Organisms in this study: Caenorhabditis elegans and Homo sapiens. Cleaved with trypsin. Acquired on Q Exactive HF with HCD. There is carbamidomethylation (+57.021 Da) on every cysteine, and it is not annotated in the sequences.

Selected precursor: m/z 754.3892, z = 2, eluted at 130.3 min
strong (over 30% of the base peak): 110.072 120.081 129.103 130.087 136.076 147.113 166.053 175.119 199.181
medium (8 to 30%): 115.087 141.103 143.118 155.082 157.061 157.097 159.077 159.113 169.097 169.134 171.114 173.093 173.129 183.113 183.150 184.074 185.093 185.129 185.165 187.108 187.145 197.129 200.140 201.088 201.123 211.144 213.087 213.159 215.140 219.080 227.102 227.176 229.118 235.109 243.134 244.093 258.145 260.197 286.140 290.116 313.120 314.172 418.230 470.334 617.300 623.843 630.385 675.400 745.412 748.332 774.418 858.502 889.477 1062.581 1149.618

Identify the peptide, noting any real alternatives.
SSSPSGFLDLQLEK
ID confidence: 99%

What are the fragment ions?
147.113 (y1); 630.385 (y5); 745.412 (y6); 858.502 (y7); 1062.581 (y9); 1149.618 (y10); 623.843 (y11²⁺); 129.103 (y1-H2O); 130.087 (y1-NH3); 258.145 (y2-H2O); 157.061 (b2-H2O); 244.093 (b3-H2O); 120.081 (imm. F)

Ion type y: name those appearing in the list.
y1, y5, y6, y7, y9, y10 and y11.

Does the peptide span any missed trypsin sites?
None were missed.

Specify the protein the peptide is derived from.
Immunoglobulin domain and leucine-rich repeat-containing protein 2 (iglr-2, P34595, Caenorhabditis elegans), residues 25 to 38.